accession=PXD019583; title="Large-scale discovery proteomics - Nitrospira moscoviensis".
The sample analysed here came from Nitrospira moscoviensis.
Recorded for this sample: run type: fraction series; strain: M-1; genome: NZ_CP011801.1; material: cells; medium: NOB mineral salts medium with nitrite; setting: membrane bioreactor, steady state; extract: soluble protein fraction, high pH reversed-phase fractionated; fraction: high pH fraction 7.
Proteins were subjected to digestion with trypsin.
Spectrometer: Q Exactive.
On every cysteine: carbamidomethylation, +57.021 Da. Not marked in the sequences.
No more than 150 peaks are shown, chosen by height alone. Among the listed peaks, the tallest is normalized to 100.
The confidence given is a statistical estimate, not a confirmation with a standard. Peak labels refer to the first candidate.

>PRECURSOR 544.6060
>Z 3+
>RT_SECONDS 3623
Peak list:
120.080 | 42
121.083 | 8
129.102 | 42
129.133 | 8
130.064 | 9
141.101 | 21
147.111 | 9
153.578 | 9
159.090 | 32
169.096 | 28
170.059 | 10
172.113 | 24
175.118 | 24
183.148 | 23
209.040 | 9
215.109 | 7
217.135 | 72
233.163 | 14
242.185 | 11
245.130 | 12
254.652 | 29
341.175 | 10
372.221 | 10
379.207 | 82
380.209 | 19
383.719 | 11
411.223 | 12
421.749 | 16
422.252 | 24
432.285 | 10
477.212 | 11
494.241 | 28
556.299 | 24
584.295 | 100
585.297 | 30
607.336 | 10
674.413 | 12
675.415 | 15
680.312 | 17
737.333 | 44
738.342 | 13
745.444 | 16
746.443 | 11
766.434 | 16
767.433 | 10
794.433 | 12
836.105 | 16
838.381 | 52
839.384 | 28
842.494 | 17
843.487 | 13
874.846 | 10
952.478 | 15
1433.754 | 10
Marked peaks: 120.080 = immonium F; 121.083 = immonium F iso1; 159.090 = immonium W; 175.118 = y1; 341.175 = b6++; 379.207 = y3; 380.209 = y3 iso1; 477.212 = y4-NH3; 556.299 = a5; 584.295 = b5; 585.297 = b5 iso1; 680.312 = y5; 737.333 = y6; 738.342 = y6 iso1; 766.434 = a7; 767.433 = a7 iso1; 794.433 = b7; 838.381 = y7; 839.384 = y7 iso1
Leading candidate: AQRPMPITGWDGFR, probability 99%
Modifications: none
Cleavages seen: 7 of 13
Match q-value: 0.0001
Taxon: Nitrospira moscoviensis
Measured neutral mass: 1630.796 Da